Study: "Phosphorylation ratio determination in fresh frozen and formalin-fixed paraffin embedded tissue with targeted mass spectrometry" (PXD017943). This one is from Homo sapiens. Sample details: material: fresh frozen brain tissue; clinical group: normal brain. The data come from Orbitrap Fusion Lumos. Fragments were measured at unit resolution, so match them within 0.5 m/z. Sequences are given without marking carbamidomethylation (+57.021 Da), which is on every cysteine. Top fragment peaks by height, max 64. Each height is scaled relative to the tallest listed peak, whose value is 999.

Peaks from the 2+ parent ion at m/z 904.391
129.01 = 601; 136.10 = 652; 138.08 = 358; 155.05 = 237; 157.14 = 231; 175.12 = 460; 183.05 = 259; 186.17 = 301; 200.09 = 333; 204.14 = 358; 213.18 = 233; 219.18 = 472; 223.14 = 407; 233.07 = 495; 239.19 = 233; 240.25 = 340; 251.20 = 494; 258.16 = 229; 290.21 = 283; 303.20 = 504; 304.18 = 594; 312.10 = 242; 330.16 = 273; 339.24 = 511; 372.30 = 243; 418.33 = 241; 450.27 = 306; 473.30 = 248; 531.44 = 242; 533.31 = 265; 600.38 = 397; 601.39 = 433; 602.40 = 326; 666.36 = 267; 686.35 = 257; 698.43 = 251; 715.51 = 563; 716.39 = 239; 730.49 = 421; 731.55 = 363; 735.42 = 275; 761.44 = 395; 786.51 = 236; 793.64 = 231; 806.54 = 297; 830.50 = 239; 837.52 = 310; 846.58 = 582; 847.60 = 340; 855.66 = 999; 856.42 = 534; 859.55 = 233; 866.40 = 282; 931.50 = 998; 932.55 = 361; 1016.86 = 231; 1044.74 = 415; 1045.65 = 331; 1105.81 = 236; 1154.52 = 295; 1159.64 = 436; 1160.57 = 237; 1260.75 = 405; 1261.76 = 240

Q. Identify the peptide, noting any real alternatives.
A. YSAQTDITDDS[+79.9663]LDRK 0.99

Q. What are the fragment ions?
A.
ion	m/z
y2 +RK	303.20
y3 +D	418.33
y4 +L	531.44
y5 +S[+79.9663]	698.43
b2 +YS	251.20
b4 +AQ	450.27
b6 +TD	666.36
y1-18	129.01
y5-98	600.38
y6-98	715.51
y7-98	830.50
y8-98	931.50
y10-98	1159.64
y11-98	1260.75
y13-98^2	730.49
b2-18	233.07
b3-18	304.18
b5-18	533.31
a2	223.14
prec-98^2	855.66
y6-98+i	716.39
y8-98+i	932.55
y10-98+i	1160.57
y11-98+i	1261.76

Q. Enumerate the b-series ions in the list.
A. b2, b4 and b6.